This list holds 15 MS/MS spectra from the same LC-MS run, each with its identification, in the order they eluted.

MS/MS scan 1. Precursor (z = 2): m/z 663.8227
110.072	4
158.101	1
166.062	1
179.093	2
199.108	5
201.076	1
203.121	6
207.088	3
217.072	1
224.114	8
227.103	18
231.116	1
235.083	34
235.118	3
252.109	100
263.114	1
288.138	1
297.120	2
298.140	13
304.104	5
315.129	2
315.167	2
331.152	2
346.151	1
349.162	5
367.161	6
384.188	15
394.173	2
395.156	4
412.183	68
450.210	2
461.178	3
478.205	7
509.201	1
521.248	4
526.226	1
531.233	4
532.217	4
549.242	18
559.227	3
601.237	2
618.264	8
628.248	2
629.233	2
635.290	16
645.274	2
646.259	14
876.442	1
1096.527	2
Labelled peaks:
* 876.442 = y8
* 1096.527 = y10
* 231.116 = b2
* 288.138 = b3
* 203.121 = a2
First choice: MVGYSDAEAQKK
Confidence in the match: 0.90
Chemical formula: C56H91N15O20S; Theoretical neutral mass: 1325.6286 Da; From protein: Endopeptidase PepO (pepO, D8DUH8)

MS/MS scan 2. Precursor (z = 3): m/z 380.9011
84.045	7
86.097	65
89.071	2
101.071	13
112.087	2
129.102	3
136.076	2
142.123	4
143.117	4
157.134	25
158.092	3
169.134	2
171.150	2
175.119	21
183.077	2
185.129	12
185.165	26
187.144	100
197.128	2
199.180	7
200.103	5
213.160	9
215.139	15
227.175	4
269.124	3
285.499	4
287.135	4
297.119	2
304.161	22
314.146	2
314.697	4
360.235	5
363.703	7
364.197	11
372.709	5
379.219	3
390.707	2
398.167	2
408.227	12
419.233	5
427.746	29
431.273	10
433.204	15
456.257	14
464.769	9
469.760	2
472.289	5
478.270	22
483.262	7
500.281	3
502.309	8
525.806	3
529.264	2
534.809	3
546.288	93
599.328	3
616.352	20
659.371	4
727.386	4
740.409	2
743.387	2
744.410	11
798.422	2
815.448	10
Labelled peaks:
* 175.119 = y1
* 360.235 = y3
* 431.273 = y4
* 502.309 = y5
* 616.352 = y6
* 744.410 = y7
* 372.709 = y7²⁺
* 815.448 = y8
* 408.227 = y8²⁺
* 464.769 = y9²⁺
* 213.160 = b2
* 158.092 = y1-NH3
* 599.328 = y6-NH3
* 727.386 = y7-NH3
* 364.197 = y7-NH3²⁺
* 798.422 = y8-NH3
* 456.257 = y9-NH3²⁺
* 185.165 = a2
* 200.103 = internal-AAG
* 314.146 = internal-AQN
* 84.045 = imm(Q-NH3)
* 86.097 = imm(L/I)
* 101.071 = imm(Q)
* 112.087 = imm(R-NH3)
First choice: VLLAQNAAGKR
Confidence in the match: 0.99
Chemical formula: C49H89N17O14; Theoretical neutral mass: 1139.6775 Da; From protein: ThiJ/PfpI family protein (thiJ, D8DTD7)

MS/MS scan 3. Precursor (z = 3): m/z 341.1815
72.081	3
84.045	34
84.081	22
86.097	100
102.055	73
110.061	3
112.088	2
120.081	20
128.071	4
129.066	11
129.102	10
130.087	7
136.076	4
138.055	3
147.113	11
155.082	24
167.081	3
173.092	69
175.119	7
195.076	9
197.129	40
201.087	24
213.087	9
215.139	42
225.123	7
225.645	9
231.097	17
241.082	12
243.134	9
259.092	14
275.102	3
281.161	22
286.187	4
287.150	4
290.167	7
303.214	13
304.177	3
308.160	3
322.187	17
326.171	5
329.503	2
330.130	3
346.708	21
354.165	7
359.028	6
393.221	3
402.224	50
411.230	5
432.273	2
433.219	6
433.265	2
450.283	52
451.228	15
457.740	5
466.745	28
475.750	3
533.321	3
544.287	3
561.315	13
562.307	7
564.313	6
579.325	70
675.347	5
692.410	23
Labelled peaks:
* 147.113 = y1
* 303.214 = y2
* 450.283 = y3
* 225.645 = y3²⁺
* 579.325 = y4
* 290.167 = y4²⁺
* 692.410 = y5
* 346.708 = y5²⁺
* 411.230 = y6²⁺
* 475.750 = y7²⁺
* 201.087 = b2
* 330.130 = b3
* 129.102 = y1-H2O
* 130.087 = y1-NH3
* 286.187 = y2-NH3
* 432.273 = y3-H2O
* 561.315 = y4-H2O
* 281.161 = y4-H2O²⁺
* 402.224 = y6-H2O²⁺
* 466.745 = y7-H2O²⁺
* 173.092 = a2
* 215.139 = internal-EI-CO
* 225.123 = internal-EI-H2O
* 231.097 = internal-EE-CO
* 241.082 = internal-EE-H2O
* 243.134 = internal-EI
* 259.092 = internal-EE
* 304.177 = internal-FR
* 433.219 = internal-EFR
* 84.045 = imm(E-H2O)
* 84.081 = imm(K-NH3)
* 86.097 = imm(L/I)
* 102.055 = imm(E)
* 112.088 = imm(R-NH3)
* 120.081 = imm(F)
First choice: AEEIEFRK
Confidence in the match: 0.99
Chemical formula: C45H72N12O15; Theoretical neutral mass: 1020.5240 Da; From protein: Dihydroorotase (pyrC, D8DUT3)

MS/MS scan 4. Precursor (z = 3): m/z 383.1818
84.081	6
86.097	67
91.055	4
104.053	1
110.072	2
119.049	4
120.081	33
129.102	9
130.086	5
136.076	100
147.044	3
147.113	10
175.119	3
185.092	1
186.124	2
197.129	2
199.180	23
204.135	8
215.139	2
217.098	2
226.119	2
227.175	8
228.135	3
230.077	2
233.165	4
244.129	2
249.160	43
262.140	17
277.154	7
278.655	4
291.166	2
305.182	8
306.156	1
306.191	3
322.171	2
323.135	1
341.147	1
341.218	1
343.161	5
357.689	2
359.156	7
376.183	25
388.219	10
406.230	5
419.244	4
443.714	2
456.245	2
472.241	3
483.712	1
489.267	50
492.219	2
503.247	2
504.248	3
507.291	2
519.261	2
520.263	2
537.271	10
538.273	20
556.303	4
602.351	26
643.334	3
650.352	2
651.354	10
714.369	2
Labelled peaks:
* 175.119 = y1
* 306.156 = y2
* 419.244 = y3
* 556.303 = y4
* 278.655 = y4²⁺
* 643.334 = y5
* 322.171 = y5²⁺
* 714.369 = y6
* 357.689 = y6²⁺
* 443.714 = y8²⁺
* 492.219 = y9-NH3²⁺
* 86.097 = imm(L/I)
* 104.053 = imm(M)
* 110.072 = imm(H)
* 120.081 = imm(F)
First choice: FNGDASHIMR
Confidence in the match: 0.99
Chemical formula: C48H74N16O15S; Theoretical neutral mass: 1146.5240 Da; From protein: Putative TonB-dependent outer membrane receptor protein (PBR_1092, D8E003)
Likely interfering peptide: LLMTTGK (2+), giving y1 147.113, y2 204.135, b2 227.175, y3 305.182, y4 406.230, y5 537.271, y6 650.352

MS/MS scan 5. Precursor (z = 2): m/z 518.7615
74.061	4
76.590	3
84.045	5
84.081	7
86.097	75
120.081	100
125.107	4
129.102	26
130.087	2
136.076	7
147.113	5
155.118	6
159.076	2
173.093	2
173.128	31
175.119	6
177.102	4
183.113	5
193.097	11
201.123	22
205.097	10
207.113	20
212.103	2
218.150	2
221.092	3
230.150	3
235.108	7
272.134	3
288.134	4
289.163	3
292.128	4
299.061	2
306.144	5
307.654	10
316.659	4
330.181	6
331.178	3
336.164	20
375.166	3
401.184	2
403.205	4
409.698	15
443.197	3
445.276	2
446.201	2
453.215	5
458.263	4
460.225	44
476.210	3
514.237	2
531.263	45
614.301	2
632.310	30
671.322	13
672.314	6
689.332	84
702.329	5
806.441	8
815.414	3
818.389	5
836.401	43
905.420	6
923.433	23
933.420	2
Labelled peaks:
* 175.119 = y1
* 289.163 = y2
* 403.205 = y3
* 460.225 = y4
* 531.263 = y5
* 632.310 = y6
* 316.659 = y6²⁺
* 689.332 = y7
* 836.401 = y8
* 923.433 = y9
* 201.123 = b2
* 272.134 = y2-NH3
* 443.197 = y4-NH3
* 514.237 = y5-NH3
* 614.301 = y6-H2O
* 307.654 = y6-H2O²⁺
* 671.322 = y7-H2O
* 336.164 = y7-H2O²⁺
* 818.389 = y8-H2O
* 409.698 = y8-H2O²⁺
* 905.420 = y9-H2O
* 453.215 = y9-H2O²⁺
* 183.113 = b2-H2O
* 330.181 = b3-H2O
* 173.128 = a2
* 159.076 = internal-GT
* 173.093 = internal-TA
* 177.102 = internal-FG-CO
* 205.097 = internal-FG
* 207.113 = internal-SF-CO
* 235.108 = internal-SF
* 288.134 = internal-FGT-H2O
* 292.128 = internal-SFG
* 306.144 = internal-FGT
* 74.061 = imm(T)
* 86.097 = imm(L/I)
* 120.081 = imm(F)
First choice: LSFGTAGNNR
Confidence in the match: 0.99
Chemical formula: C43H69N15O15; Theoretical neutral mass: 1035.5098 Da; From protein: Outer membrane protein (PBR_0606, D8DZK0)

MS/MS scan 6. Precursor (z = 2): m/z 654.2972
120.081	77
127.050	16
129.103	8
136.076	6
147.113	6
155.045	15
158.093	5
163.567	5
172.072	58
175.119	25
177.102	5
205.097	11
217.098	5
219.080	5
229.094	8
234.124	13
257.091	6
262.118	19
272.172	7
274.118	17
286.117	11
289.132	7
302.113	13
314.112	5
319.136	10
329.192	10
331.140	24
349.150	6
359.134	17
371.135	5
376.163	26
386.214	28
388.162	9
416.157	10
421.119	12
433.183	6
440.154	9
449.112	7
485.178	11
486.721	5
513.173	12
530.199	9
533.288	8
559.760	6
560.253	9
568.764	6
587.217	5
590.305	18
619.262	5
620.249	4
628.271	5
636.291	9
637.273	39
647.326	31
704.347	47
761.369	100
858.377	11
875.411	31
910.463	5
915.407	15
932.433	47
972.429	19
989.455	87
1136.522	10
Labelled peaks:
* 175.119 = y1
* 272.172 = y2
* 329.192 = y3
* 386.214 = y4
* 533.288 = y5
* 590.305 = y6
* 647.326 = y7
* 704.347 = y8
* 761.369 = y9
* 875.411 = y10
* 932.433 = y11
* 989.455 = y12
* 1136.522 = y13
* 568.764 = y13²⁺
* 172.072 = b2
* 319.136 = b3
* 376.163 = b4
* 433.183 = b5
* 158.093 = y1-NH3
* 858.377 = y10-NH3
* 915.407 = y11-NH3
* 972.429 = y12-NH3
* 486.721 = y12-NH3²⁺
* 560.253 = y13-NH3²⁺
* 155.045 = b2-NH3
* 302.113 = b3-NH3
* 359.134 = b4-NH3
* 416.157 = b5-NH3
* 530.199 = b6-NH3
* 587.217 = b7-NH3
* 177.102 = internal-FG-CO
* 205.097 = internal-FG
* 229.094 = internal-GGN
* 234.124 = internal-NF-CO
* 262.118 = internal-NF
* 286.117 = internal-GGNG
* 120.081 = imm(F)
First choice: GNFGGNGGGGFGGPR
Confidence in the match: 0.99
Chemical formula: C55H78N20O18; Theoretical neutral mass: 1306.5803 Da; From protein: Outer membrane protein beta-barrel domain-containing protein (PBR_1803, D8DUQ2)

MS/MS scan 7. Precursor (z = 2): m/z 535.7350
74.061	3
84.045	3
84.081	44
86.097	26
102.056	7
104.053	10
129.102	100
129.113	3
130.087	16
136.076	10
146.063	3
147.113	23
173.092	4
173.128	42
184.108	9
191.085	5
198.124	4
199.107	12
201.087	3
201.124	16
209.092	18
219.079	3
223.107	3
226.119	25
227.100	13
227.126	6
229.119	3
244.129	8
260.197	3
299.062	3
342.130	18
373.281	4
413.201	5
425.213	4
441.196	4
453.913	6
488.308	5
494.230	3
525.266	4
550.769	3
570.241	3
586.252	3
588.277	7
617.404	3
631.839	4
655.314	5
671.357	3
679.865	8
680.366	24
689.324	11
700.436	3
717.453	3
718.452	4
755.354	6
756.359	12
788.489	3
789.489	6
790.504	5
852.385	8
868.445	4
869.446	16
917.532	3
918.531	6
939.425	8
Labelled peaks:
* 425.213 = y3
* 588.277 = y4
* 689.324 = y5
* 852.385 = y6
* 939.425 = y7
* 219.079 = b2
* 191.085 = a2
* 74.061 = imm(T)
* 104.053 = imm(M)
* 129.113 = imm(R)
* 136.076 = imm(Y)
First choice: MSYTYSYR
Confidence in the match: 0.90
Chemical formula: C48H67N11O15S; Theoretical neutral mass: 1069.4539 Da; From protein: Outer membrane protein, OMP85 family (PBR_2835, D8DT82)
Likely interfering peptide: DKPEDVEATKDLIK (3+), giving y1 147.113, b2 244.129, y2 260.197, y3 373.281, y4 488.308, y6 717.453, y7 788.489, y8 917.532

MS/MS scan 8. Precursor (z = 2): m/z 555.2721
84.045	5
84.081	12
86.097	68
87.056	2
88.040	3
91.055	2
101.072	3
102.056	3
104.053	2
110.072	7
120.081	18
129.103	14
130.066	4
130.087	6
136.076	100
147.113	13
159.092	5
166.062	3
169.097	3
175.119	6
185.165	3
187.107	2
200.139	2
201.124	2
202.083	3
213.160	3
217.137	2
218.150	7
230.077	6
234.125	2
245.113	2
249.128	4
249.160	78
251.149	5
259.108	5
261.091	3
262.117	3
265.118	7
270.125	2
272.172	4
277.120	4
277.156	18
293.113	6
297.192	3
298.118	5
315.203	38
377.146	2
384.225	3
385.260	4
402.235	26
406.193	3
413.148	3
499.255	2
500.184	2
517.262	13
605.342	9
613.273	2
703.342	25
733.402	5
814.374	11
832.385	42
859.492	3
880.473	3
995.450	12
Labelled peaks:
* 147.113 = y1
* 218.150 = y2
* 315.203 = y3
* 402.235 = y4
* 517.262 = y5
* 703.342 = y6
* 832.385 = y7
* 995.450 = y8
* 277.156 = b2
* 129.103 = y1-H2O
* 130.087 = y1-NH3
* 200.139 = y2-H2O
* 201.124 = y2-NH3
* 297.192 = y3-H2O
* 384.225 = y4-H2O
* 499.255 = y5-H2O
* 814.374 = y7-H2O
* 249.160 = a2
* 169.097 = internal-PA
* 265.118 = internal-YE-CO
* 293.113 = internal-YE
* 84.045 = imm(E-H2O)
* 84.081 = imm(K-NH3)
* 86.097 = imm(L/I)
* 88.040 = imm(D)
* 102.056 = imm(E)
* 136.076 = imm(Y)
* 159.092 = imm(W)
First choice: LYEWDSPAK isolated at M+1
Confidence in the match: 0.90
Chemical formula: C52H73N11O16; Theoretical neutral mass: 1107.5237 Da
Likely interfering peptide: NDFQGYPLR (2+), giving y1 175.119, b2 230.077, b3 377.146, y3 385.260, y5 605.342, y6 733.402, y7 880.473

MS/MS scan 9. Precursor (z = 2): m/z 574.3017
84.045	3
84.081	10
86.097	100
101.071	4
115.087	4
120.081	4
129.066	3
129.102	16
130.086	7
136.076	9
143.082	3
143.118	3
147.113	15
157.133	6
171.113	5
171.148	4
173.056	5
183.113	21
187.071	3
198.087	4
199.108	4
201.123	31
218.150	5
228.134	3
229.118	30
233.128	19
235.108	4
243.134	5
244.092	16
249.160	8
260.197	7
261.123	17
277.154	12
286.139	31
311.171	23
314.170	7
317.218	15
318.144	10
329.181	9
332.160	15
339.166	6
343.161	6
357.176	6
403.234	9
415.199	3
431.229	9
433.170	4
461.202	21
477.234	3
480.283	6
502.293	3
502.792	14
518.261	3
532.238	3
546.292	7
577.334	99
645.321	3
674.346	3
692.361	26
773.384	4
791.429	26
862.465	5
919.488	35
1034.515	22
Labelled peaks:
* 147.113 = y1
* 260.197 = y2
* 317.218 = y3
* 480.283 = y4
* 577.334 = y5
* 692.361 = y6
* 791.429 = y7
* 862.465 = y8
* 919.488 = y9
* 1034.515 = y10
* 229.118 = b2
* 286.139 = b3
* 357.176 = b4
* 129.102 = y1-H2O
* 130.086 = y1-NH3
* 674.346 = y6-H2O
* 339.166 = b4-H2O
* 201.123 = a2
* 329.181 = a4
* 101.071 = internal-GA-CO
* 129.066 = internal-GA
* 143.118 = internal-AV-CO
* 171.113 = internal-AV
* 173.056 = internal-DG
* 228.134 = internal-GAV
* 233.128 = internal-PY-CO
* 244.092 = internal-DGA
* 261.123 = internal-PY
* 318.144 = internal-PYG
* 343.161 = internal-DGAV
* 431.229 = internal-PYGI
* 433.170 = internal-DPYG
* 84.081 = imm(K-NH3)
* 86.097 = imm(L/I)
* 136.076 = imm(Y)
First choice: LDGAVDPYGIK
Confidence in the match: 0.99
Chemical formula: C52H82N12O17; Theoretical neutral mass: 1146.5921 Da; From protein: DUF6089 domain-containing protein (PBR_0537, D8DZS2)

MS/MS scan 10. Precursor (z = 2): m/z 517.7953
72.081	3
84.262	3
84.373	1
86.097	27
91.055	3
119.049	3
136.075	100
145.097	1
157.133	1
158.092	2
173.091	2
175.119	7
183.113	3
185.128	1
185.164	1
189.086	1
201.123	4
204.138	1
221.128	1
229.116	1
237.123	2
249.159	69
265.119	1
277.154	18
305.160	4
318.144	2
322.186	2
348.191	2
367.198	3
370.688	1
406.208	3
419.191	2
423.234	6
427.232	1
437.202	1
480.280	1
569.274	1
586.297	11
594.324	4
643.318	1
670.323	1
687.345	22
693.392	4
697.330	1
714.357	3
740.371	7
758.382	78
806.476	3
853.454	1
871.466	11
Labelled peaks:
* 367.198 = y3
* 480.280 = y4
* 594.324 = y5
* 693.392 = y6
* 806.476 = y7
* 229.116 = b2
* 201.123 = a2
* 72.081 = imm(V)
* 86.097 = imm(L/I)
* 136.075 = imm(Y)
First choice: EVIVNIGYK
Confidence in the match: 0.98
Chemical formula: C48H79N11O14; Theoretical neutral mass: 1033.5808 Da; From protein: Small ribosomal subunit protein bS1 (PBR_2594, D8DYU9)
Likely interfering peptide: YLATYTFR (2+), giving y1 175.119, b2 277.154, y2 322.186, b3 348.191, y3 423.234, y4 586.297, y5 687.345, y6 758.382, y7 871.466

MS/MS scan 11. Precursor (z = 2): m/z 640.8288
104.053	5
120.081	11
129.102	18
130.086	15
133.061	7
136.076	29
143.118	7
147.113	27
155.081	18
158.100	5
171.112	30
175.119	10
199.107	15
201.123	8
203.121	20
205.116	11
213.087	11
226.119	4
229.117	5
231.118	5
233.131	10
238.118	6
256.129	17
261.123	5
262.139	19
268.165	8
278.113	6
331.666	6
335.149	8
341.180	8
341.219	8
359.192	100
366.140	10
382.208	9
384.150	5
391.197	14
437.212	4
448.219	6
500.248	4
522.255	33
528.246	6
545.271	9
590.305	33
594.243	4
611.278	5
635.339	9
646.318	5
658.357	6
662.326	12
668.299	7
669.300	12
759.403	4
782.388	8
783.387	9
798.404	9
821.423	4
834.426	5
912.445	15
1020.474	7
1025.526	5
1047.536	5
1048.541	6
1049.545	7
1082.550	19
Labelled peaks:
* 147.113 = y1
* 262.139 = y2
* 359.192 = y3
* 522.255 = y4
* 635.339 = y5
* 798.404 = y6
* 912.445 = y7
* 1025.526 = y8
* 1082.550 = y9
* 590.305 = y10²⁺
* 199.107 = b2
* 256.129 = b3
* 646.318 = b6
* 759.403 = b7
* 129.102 = y1-H2O
* 130.086 = y1-NH3
* 341.180 = y3-H2O
* 238.118 = b3-H2O
* 171.112 = a2
* 155.081 = internal-PG
* 213.087 = internal-PD
* 261.123 = internal-YP
* 268.165 = internal-PGL
* 278.113 = internal-NY
* 382.208 = internal-PGLN
* 391.197 = internal-LNY
* 448.219 = internal-GLNY
* 545.271 = internal-PGLNY
* 658.357 = internal-PGLNYL
* 136.076 = imm(Y)
First choice: TPGLNYLYPDK
Confidence in the match: 0.99
Chemical formula: C60H89N13O18; Theoretical neutral mass: 1279.6449 Da; From protein: Putative outer membrane receptor (PBR_0299, D8E075)

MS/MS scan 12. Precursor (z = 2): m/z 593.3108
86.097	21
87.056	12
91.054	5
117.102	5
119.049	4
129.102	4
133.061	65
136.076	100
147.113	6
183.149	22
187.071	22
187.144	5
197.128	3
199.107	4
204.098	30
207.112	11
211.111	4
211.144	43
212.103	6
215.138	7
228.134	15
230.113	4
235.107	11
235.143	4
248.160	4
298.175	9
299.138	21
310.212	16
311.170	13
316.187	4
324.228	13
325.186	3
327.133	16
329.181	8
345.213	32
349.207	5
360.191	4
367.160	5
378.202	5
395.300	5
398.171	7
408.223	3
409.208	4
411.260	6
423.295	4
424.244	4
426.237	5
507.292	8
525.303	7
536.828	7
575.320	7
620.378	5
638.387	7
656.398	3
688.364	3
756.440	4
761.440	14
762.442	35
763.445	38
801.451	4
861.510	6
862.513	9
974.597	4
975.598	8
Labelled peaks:
* 133.061 = y1
* 204.098 = y2
* 367.160 = y3
* 228.134 = b2
* 329.181 = b3
* 656.398 = b6
* 187.071 = y2-NH3
* 211.111 = b2-NH3
* 311.170 = b3-H2O
* 525.303 = b5-H2O
* 638.387 = b6-H2O
* 801.451 = b7-H2O
* 298.175 = internal-TIT-H2O
* 316.187 = internal-TIT
* 360.191 = internal-TIY-H2O
* 378.202 = internal-TIY
* 398.171 = internal-YYA
* 86.097 = imm(L/I)
* 87.056 = imm(N)
* 136.076 = imm(Y)
First choice: VQTITIYYAN
Confidence in the match: 0.99
Chemical formula: C55H84N12O17; Theoretical neutral mass: 1184.6077 Da; From protein: Putative lipoprotein (PBR_1847, D8DUU4)
Likely interfering peptide: LPLVPTTITTK (2+), giving y1 147.113, b2 211.144, y2 248.160, b3 324.228, y3 349.207, b4 423.295, y7 761.440

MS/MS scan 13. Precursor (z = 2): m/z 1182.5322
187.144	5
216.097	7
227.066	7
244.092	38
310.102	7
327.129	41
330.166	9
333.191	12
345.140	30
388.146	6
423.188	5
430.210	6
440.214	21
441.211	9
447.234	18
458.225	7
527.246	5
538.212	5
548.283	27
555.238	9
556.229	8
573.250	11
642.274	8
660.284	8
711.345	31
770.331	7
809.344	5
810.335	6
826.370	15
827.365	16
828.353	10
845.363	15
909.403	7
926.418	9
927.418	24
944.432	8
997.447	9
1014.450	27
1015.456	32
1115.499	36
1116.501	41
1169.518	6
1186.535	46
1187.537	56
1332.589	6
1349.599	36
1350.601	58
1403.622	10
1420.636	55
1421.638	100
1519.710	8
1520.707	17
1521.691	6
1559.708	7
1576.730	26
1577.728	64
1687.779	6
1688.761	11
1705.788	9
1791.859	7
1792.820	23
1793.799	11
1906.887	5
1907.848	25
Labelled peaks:
* 333.191 = y2
* 447.234 = y3
* 548.283 = y4
* 711.345 = y5
* 826.370 = y6
* 927.418 = y7
* 1014.450 = y8
* 1115.499 = y9
* 1186.535 = y10
* 1349.599 = y11
* 1420.636 = y12
* 1519.710 = y13
* 1576.730 = y14
* 244.092 = b2
* 345.140 = b3
* 458.225 = b4
* 573.250 = b5
* 660.284 = b6
* 845.363 = b8
* 944.432 = b9
* 430.210 = y3-NH3
* 809.344 = y6-NH3
* 909.403 = y7-H2O
* 1169.518 = y10-NH3
* 1403.622 = y12-NH3
* 1559.708 = y14-NH3
* 1116.501 = y20-NH3²⁺
* 227.066 = b2-NH3
* 327.129 = b3-H2O
* 440.214 = b4-H2O
* 555.238 = b5-H2O
* 556.229 = b5-NH3
* 642.274 = b6-H2O
* 770.331 = b7-H2O
* 926.418 = b9-H2O
* 216.097 = a2
* 330.166 = internal-TLD
* 388.146 = internal-DSQG
* 423.188 = internal-YATS
* 1015.456 = y8+i
* 1187.537 = y10+i
* 1350.601 = y11+i
First choice: DQTLDSQGVAYATSTDYTNWK
Confidence in the match: 0.99
Chemical formula: C102H150N26O39; Theoretical neutral mass: 2363.0553 Da; From protein: Uncharacterized protein (PBR_0146, D8DXW1)

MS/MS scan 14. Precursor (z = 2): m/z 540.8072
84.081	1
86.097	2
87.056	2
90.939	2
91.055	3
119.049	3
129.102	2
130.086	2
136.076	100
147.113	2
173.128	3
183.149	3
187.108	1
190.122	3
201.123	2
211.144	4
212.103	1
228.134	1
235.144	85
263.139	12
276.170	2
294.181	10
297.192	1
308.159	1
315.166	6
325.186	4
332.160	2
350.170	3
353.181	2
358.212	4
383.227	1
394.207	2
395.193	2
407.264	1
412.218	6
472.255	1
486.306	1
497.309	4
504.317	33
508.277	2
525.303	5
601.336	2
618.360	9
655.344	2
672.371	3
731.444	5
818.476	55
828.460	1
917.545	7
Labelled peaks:
* 147.113 = y1
* 294.181 = y2
* 407.264 = y3
* 504.317 = y4
* 618.360 = y5
* 731.444 = y6
* 818.476 = y7
* 917.545 = y8
* 263.139 = b2
* 350.170 = b3
* 129.102 = y1-H2O
* 130.086 = y1-NH3
* 276.170 = y2-H2O
* 486.306 = y4-H2O
* 601.336 = y5-NH3
* 332.160 = b3-H2O
* 235.144 = a2
* 173.128 = internal-SL-CO
* 183.149 = internal-PL-CO
* 187.108 = internal-VS
* 201.123 = internal-SL
* 211.144 = internal-PL
* 212.103 = internal-NP
* 228.134 = internal-LN
* 315.166 = internal-SLN
* 325.186 = internal-LNP
* 358.212 = internal-PLF
* 412.218 = internal-SLNP
* 472.255 = internal-NPLF
* 84.081 = imm(K-NH3)
* 86.097 = imm(L/I)
* 87.056 = imm(N)
* 136.076 = imm(Y)
First choice: YVSLNPLFK
Confidence in the match: 0.99
Chemical formula: C53H81N11O13; Theoretical neutral mass: 1079.6015 Da; From protein: Uncharacterized protein (PBR_2624, D8DYX9)

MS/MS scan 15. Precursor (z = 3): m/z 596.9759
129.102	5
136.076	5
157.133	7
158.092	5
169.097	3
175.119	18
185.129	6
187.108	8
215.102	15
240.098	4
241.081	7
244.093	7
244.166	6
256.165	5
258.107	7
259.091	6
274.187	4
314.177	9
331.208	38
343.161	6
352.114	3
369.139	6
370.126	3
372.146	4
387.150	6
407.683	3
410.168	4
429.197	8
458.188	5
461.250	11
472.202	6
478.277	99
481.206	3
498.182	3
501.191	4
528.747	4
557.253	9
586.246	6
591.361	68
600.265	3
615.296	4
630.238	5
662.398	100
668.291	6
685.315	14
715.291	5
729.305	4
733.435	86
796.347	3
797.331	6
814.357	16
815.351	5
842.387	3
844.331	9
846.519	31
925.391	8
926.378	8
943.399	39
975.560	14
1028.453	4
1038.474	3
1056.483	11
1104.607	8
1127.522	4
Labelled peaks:
* 175.119 = y1
* 274.187 = y2
* 331.208 = y3
* 478.277 = y4
* 591.361 = y5
* 662.398 = y6
* 733.435 = y7
* 846.519 = y8
* 975.560 = y9
* 1104.607 = y10
* 215.102 = b2
* 429.197 = b4
* 557.253 = b5
* 685.315 = b6
* 814.357 = b7
* 943.399 = b8
* 1056.483 = b9
* 1127.522 = b10
* 158.092 = y1-NH3
* 461.250 = y4-NH3
* 668.291 = b6-NH3
* 796.347 = b7-H2O
* 797.331 = b7-NH3
* 925.391 = b8-H2O
* 926.378 = b8-NH3
* 1038.474 = b9-H2O
* 187.108 = a2
* 157.133 = internal-LA-CO
* 185.129 = internal-LA
* 240.098 = internal-QE-H2O
* 241.081 = internal-EE-H2O
* 244.093 = internal-DQ
* 256.165 = internal-LAA
* 258.107 = internal-QE
* 259.091 = internal-EE
* 343.161 = internal-VDQ
* 369.139 = internal-QEE-H2O
* 387.150 = internal-QEE
* 458.188 = internal-DVDQ
* 501.191 = internal-DQQE
First choice: VDVDQQEELAALFGVR
Confidence in the match: 0.99
Chemical formula: C78H125N21O27; Theoretical neutral mass: 1787.9054 Da; From protein: Thioredoxin (trxA, D8DTT2)

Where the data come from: Taxon: Segatella baroniae B14. Prevotella bryantii B14 was grown anaerobically with or without monensin (ethanol vehicle control) and sampled over 72 h for label-free proteomics. The design compares monensin-treated and control cultures across time points, with triplicate cultures. Protein extraction, SDS-PAGE, in-gel tryptic digest, STAGE tips; nano-LC (C18, 110 min gradient) on Q Exactive HF-X, label-free quantification with MaxQuant. Sample details: strain: B14; material: cells; medium: M2-B. Protease for the digest: trypsin. Tandem mass spectra were obtained by HCD.